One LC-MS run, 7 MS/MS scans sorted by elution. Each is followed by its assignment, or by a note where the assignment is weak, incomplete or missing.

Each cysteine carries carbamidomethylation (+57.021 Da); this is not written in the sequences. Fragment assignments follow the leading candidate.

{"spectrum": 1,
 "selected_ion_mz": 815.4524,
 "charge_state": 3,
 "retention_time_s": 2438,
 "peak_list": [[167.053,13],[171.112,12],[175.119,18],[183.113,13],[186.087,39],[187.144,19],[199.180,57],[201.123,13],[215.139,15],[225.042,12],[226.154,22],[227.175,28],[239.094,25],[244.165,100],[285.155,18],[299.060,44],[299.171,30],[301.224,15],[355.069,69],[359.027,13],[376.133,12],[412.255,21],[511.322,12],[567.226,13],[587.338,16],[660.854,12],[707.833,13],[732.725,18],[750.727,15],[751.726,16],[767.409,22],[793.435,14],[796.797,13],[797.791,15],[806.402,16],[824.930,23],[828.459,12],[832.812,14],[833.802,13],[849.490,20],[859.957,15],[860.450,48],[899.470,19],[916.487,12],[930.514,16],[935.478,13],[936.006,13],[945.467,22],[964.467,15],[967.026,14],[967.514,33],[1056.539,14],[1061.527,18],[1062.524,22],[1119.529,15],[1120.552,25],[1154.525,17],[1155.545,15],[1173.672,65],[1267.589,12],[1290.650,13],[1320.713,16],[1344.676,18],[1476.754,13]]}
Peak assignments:
ion	m/z
y(2)	244.165
y(7)	849.490
y(10)	1173.672
y(10)^2+	587.338
y(11)	1320.713
y(11)^2+	660.854
y(14)^2+	767.409
y(15)^2+	824.930
y(16)^2+	860.450
y(18)^2+	967.514
b(2)	227.175
b(4)	412.255
b(5)	511.322
y(2)-H2O	226.154
a(2)	199.180
int GQV	285.155
int LGQ	299.171
Assignment: LLGQVTIAN(deam)GGVM(ox)PNIHQNLLPK
Estimated probability: 70%
Other contenders: LLGQVTIANGGVM(ox)PNIHQNLLPK with an M+1 precursor, 10%; ILGQVTIANGGVM(ox)PNIHQNLLPK with an M+1 precursor, 10%
Neutral mass: 2443.335 Da

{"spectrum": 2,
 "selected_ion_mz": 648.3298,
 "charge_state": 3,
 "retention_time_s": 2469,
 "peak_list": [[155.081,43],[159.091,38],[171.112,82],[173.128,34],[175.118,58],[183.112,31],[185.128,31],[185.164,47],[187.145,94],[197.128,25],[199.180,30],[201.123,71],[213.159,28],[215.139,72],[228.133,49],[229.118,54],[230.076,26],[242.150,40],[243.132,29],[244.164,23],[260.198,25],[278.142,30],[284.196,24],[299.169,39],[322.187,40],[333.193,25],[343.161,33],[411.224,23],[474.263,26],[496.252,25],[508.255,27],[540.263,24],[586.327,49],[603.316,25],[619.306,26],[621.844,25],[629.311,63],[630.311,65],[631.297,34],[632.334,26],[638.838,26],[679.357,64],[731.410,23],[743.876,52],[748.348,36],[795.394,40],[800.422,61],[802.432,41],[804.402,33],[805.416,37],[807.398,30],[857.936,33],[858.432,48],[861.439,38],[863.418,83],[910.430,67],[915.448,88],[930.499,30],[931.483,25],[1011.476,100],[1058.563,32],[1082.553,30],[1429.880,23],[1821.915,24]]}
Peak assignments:
ion	m/z
y(1)	175.118
y(4)	474.263
y(5)	603.316
y(6)	731.410
y(7)	802.432
y(8)	930.499
y(9)	1058.563
y(10)^2+	586.327
y(11)^2+	621.844
y(12)^2+	679.357
y(13)^2+	743.876
y(14)^2+	800.422
y(15)^2+	857.936
y(16)^2+	915.448
b(2)	229.118
a(2)	201.123
y(15)^2+ M+1	858.432
Assignment: LN(deam)DLEDALQQAKEDLAR
Estimated probability: 85%
Other contenders: LNDLEDALQQAKEDLAR with an M+1 precursor, 15%
Modifications: deamidation on N2; Chemical formula: C81H135N23O32; Share of listed intensity explained: 30%; Neutral mass: 1941.968 Da

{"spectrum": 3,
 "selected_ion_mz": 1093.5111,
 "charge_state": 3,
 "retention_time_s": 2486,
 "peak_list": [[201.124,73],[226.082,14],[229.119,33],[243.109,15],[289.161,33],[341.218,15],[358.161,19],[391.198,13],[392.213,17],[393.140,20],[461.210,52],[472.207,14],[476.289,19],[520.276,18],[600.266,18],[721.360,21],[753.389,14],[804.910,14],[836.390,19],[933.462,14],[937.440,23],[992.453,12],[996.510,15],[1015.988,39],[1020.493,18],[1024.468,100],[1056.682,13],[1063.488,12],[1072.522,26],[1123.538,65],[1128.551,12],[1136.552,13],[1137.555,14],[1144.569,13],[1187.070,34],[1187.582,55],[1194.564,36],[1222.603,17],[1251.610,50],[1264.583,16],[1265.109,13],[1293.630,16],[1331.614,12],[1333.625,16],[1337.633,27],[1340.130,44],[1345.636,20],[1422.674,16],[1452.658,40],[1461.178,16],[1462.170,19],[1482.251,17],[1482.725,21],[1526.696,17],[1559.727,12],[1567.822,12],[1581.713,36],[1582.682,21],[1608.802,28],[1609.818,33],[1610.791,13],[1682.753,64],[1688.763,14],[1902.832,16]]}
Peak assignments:
ion	m/z
y(4)	392.213
y(5)	520.276
y(9)	933.462
y(10)	1020.493
y(12)	1194.564
y(13)	1293.630
y(14)	1422.674
y(15)	1559.727
y(16)	1688.763
y(19)^2+	1015.988
y(20)^2+	1072.522
y(21)^2+	1136.552
y(22)^2+	1187.070
y(24)^2+	1340.130
y(26)^2+	1461.178
b(2)	229.119
b(3)	358.161
b(4)	472.207
b(5)	600.266
y(16)-NH3^2+	836.390
y(26)-NH3^2+	1452.658
b(11)-H2O	1331.614
a(2)	201.124
y(22)^2+ M+1	1187.582
Assignment: DIENQYE(me)TQITQIEHEVSSSGQEVQSSAK
Estimated probability: 75%
Neutral mass: 3277.511 Da

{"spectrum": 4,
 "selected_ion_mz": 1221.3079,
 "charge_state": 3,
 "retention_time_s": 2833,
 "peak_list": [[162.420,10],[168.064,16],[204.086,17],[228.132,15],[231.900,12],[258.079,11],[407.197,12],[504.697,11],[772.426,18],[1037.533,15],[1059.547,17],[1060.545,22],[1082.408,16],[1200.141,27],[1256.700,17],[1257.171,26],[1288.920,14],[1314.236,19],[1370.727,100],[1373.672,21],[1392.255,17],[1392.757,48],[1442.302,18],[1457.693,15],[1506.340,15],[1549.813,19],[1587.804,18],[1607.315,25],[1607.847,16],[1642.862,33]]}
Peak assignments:
ion	m/z
y(7)	772.426
y(10)	1059.547
y(13)	1370.727
y(23)^2+	1200.141
y(24)^2+	1256.700
y(27)^2+	1392.255
y(29)^2+	1506.340
y(30)^2+	1549.813
int AVG	228.132
y(10) M+1	1060.545
y(27)^2+ M+1	1392.757
Assignment: FTQANSEVSALLGRIPSAVGYQPTLATDLGGLQER with an M+2 precursor
Estimated probability: 40%
Other contenders: FTQAN(deam)SEVSALLGRIPSAVGYQPTLATDLGGLQER with an M+1 precursor, 20%
Neutral mass: 3660.902 Da (M+2 peak)

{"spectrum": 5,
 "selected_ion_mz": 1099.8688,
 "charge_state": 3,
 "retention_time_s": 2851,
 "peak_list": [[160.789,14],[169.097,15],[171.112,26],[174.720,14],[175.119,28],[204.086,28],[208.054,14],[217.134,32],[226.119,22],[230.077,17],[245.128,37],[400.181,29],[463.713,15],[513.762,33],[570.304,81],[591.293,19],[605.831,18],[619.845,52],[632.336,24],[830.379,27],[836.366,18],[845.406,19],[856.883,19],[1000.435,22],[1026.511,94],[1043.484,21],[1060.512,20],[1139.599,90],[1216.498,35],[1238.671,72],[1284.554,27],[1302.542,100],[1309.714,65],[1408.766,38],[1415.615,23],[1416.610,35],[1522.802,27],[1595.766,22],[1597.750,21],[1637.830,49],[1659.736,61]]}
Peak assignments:
ion	m/z
y(6)	836.366
y(10)	1302.542
y(11)	1415.615
y(13)	1659.736
y(13)^2+	830.379
b(2)	171.112
b(9)	1026.511
b(9)^2+	513.762
b(10)	1139.599
b(10)^2+	570.304
b(11)	1238.671
b(11)^2+	619.845
b(12)	1309.714
b(13)	1408.766
b(14)	1522.802
b(15)	1637.830
int PF-CO	217.134
int ND	230.077
int PF	245.128
int AVND	400.181
y(11) M+1	1416.610
Assignment: VALQRDDVELVAVNDPFISTDYMTYM(ox)FK with an M+1 precursor
Estimated probability: 60%
Other contenders: VALQRDDVELVAVNDPFISTDYM(ox)TYMFK with an M+1 precursor, 30%
Neutral mass: 3296.585 Da (M+1 peak)

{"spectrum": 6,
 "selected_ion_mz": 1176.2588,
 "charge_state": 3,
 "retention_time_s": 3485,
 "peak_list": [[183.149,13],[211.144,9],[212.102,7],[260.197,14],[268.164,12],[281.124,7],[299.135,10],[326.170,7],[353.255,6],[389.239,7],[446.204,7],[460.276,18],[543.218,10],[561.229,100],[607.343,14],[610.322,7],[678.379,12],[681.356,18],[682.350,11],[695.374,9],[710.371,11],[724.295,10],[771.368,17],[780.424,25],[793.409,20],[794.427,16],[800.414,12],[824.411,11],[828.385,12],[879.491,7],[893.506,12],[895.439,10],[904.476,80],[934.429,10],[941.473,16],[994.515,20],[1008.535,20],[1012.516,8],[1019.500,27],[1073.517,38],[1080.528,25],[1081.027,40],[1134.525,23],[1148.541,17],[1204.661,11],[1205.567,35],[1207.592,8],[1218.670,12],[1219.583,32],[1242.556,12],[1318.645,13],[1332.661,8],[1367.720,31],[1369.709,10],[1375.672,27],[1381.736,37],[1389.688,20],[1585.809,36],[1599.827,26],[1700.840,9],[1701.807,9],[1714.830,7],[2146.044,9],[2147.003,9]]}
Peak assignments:
ion	m/z
y(2)	260.197
y(3)	389.239
y(4)	460.276
y(5)	607.343
y(6)	678.379
y(8)	904.476
y(9)	1019.500
y(10)	1134.525
y(11)	1205.567
y(12)	1318.645
y(13)	1375.672
y(15)	1585.809
y(15)^2+	793.409
y(16)	1700.840
y(21)	2146.044
y(21)^2+	1073.517
b(8)	695.374
b(10)	893.506
b(11)	1008.535
b(13)	1218.670
b(14)	1381.736
int PL-CO	183.149
int PL	211.144
int GGP	212.102
int GPL	268.164
int PGGS	299.135
int DPL	326.170
int PGGSF	446.204
int PGGSFD	561.229
Assignment: IAGGPLGEVVDPLYPGGSFDPLGLADDPEAFAELK
Estimated probability: 65%
Other contenders: VAGGPLGEVIDPLYPGGSFDPLGLADDPEAFAELK, 20%
Neutral mass: 3525.755 Da

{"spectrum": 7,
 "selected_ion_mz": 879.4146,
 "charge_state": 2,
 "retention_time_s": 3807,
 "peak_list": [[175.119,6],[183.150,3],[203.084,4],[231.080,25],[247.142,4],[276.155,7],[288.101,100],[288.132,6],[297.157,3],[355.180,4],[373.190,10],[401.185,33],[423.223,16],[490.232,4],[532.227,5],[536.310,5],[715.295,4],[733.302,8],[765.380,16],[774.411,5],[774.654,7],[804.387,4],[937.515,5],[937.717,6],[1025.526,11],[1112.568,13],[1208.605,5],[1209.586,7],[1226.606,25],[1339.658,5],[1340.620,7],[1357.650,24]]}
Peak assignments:
ion	m/z
y(2)	276.155
y(3)	423.223
y(4)	536.310
y(6)	765.380
y(8)	1025.526
y(9)	1112.568
y(10)	1226.606
y(11)	1357.650
b(2)	231.080
b(3)	288.101
b(4)	401.185
b(5)	532.227
b(7)	733.302
y(10)-H2O	1208.605
y(10)-NH3	1209.586
y(11)-NH3	1340.620
b(7)-H2O	715.295
a(2)	203.084
a(4)	373.190
int FIND	490.232
Assignment: (fo)-AMGIMNSFINDIFEK
Estimated probability: 85%
Modifications: formylation on the N-terminus; Chemical formula: C78H120N18O24S2; Share of listed intensity explained: 85%; Neutral mass: 1756.815 Da

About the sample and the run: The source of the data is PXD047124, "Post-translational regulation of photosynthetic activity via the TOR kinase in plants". Source organism: Nicotiana benthamiana. Recorded for this sample: material: leaf. enzyme=trypsin. Mass spectrometer: Q Exactive. Fragmentation method: HCD.